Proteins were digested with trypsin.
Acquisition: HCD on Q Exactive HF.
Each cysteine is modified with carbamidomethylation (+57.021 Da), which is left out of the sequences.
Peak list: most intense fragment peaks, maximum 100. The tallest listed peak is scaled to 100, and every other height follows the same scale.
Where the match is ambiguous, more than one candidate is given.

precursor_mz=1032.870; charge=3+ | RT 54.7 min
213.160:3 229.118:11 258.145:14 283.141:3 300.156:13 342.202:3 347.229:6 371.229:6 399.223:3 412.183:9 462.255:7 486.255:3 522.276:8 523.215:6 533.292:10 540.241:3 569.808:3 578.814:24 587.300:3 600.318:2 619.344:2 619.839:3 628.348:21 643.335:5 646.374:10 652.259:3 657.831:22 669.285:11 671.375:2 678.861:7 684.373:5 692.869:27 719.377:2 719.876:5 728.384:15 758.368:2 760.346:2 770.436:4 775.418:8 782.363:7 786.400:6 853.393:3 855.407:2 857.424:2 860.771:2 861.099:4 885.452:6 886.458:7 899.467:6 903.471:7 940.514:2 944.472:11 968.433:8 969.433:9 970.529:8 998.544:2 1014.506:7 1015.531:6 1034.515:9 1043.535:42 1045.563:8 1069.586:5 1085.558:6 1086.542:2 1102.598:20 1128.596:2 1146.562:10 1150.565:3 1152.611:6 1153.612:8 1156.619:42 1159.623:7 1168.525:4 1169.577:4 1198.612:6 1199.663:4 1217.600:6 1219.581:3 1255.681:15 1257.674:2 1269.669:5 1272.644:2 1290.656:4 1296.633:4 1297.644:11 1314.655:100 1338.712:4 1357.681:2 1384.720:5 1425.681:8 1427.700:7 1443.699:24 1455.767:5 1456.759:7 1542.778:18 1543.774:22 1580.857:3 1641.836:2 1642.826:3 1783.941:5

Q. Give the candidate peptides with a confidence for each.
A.
1. SVALDTNKDVLVEAVVEPANEQEIADTVK - almost certain, 99%

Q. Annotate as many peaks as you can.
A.
y(12): 1314.655
b(10): 1043.535
b(11): 1156.619
b(13)²⁺: 692.869
b(11)²⁺: 578.814
y(13): 1443.699
y(12)²⁺: 657.831
y(14) 13C: 1543.774
b(12)²⁺: 628.348
y(14): 1542.778
b(14)²⁺: 728.384
b(12): 1255.681
b(3): 258.145
internal ALD: 300.156
internal LD: 229.118
b(9): 944.472
internal PANEQE: 669.285
y(5): 533.292
y(10): 1146.562
y(6): 646.374
internal EPAN: 412.183
b(10)²⁺: 522.276
y(13)-H2O: 1425.681
y(7): 775.418
y(9)-H2O: 1014.506
b(14) 13C: 1456.759
y(8): 903.471
y(8)-NH3: 886.458
y(4): 462.255
y(11): 1217.600
b(4): 371.229
y(3): 347.229
b(14)-NH3²⁺: 719.876
b(14): 1455.767
b(13): 1384.720
y(12)-H2O: 1296.633
internal VL: 213.160
b(6): 587.300
y(15) 13C: 1642.826
internal PANEQ: 540.241
b(5): 486.255
b(11)-H2O²⁺: 569.808
internal LVE: 342.202
internal VALD: 399.223
b(12)-NH3²⁺: 619.839
internal PAN: 283.141
b(18)²⁺: 940.514
b(12)-H2O²⁺: 619.344
b(14)-H2O²⁺: 719.377
y(15): 1641.836

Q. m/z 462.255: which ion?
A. For m/z 462.255, the assignment is y(4): the last 4 residues (DTVK), charge 1+.